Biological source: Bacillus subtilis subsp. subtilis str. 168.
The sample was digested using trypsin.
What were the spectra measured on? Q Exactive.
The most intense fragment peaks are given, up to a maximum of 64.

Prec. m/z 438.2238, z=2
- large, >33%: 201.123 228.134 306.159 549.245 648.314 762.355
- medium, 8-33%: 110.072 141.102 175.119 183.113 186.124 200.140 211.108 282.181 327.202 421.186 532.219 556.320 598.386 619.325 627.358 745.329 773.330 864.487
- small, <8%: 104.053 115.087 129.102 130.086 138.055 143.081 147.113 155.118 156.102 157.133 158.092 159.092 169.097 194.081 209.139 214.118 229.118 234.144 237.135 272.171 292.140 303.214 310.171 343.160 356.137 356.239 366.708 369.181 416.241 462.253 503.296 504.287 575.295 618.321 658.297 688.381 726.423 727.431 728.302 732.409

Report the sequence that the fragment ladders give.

Precursor at m/z 438.2238 and 2+, hence neutral mass 874.433 Da.

y series, read from the C-terminus, starting from water plus a proton (19.018):
y1 175.119: +156.101 = R
y2 306.159: +131.040 = M
y3 421.186: +115.027 = D
y4 549.245: +128.059 = Q
y5 648.314: +99.069 = V
y6 762.355: +114.041 = N
The whole peptide (MH+) lies 113.09 above the last y ion, matching L/I

b ladder as read from the N-terminus, with a proton (1.007) as the base:
b2 228.134: +227.127 = possibly A + R, or L/I + N, or Q + V
b3 327.202: +99.068 = V

matched_peptide = LNVQDMR; calculated_mass = 874.433 Da. The ladders do not distinguish L from I.

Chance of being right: 99%
Peak assignments: immonium M = 104.053; y1-NH3 = 158.092; y1 = 175.119; int. NV-CO = 186.124; a2 = 200.140; b2-NH3 = 211.108; int. NV = 214.118; b2 = 228.134; y2 = 306.159; b3 = 327.202; int. VQD = 343.160; y3 = 421.186; y4-NH3 = 532.219; y4 = 549.245; y5 = 648.314; y6-NH3 = 745.329; y6 = 762.355